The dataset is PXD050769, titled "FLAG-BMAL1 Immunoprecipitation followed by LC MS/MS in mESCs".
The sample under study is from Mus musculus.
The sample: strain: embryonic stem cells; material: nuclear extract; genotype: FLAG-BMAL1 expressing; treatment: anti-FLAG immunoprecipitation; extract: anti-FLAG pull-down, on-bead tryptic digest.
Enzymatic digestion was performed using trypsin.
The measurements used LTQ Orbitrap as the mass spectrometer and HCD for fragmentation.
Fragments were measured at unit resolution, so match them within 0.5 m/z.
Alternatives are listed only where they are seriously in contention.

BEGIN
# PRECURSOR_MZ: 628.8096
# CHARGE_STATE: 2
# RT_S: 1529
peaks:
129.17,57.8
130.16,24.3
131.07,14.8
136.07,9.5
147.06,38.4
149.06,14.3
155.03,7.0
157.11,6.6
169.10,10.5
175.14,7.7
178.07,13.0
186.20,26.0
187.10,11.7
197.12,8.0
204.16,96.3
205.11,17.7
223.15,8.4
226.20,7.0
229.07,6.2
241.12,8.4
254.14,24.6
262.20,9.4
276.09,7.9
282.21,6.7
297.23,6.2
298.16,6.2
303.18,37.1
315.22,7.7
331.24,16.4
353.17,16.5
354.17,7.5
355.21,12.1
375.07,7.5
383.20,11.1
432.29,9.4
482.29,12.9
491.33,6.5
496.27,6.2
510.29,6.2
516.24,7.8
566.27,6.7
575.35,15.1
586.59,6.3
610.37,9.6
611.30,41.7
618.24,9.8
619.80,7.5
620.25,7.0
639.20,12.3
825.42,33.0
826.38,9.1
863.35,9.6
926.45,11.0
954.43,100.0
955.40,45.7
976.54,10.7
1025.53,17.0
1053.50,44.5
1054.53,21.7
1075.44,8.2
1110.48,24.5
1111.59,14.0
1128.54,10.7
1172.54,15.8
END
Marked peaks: {"147.06": "y(1)", "204.16": "y(2)", "303.18": "y(3)", "432.29": "y(4)", "618.24": "y(6)", "510.29": "b(4)", "639.20": "b(5)", "825.42": "b(7)", "954.43": "b(8)", "1053.50": "b(9)", "1110.48": "b(10)", "129.17": "y(1)-H2O", "186.20": "y(2)-H2O", "1128.54": "y(10)-NH3", "197.12": "a(2)", "353.17": "a(3)", "482.29": "a(4)", "611.30": "a(5)", "926.45": "a(8)", "1025.53": "a(9)", "619.80": "prec-H2O(2+)", "826.38": "b(7) isotope", "955.40": "b(8) isotope", "1054.53": "b(9) isotope", "1111.59": "b(10) isotope"}
Call: (pyro)-QLREEGEEVGK
ID confidence: 0.99
Also possible: n/a
Theoretical neutral mass: 1255.6044 Da; Cleavages seen: 6 of 10; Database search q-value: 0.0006; Source protein: Coiled-coil domain-containing protein 12 (Ccdc12, Q8R344); Protein positions: 43-53; Organism: Mus musculus; Residues the ladder does not order: Q1-E4, G6-E7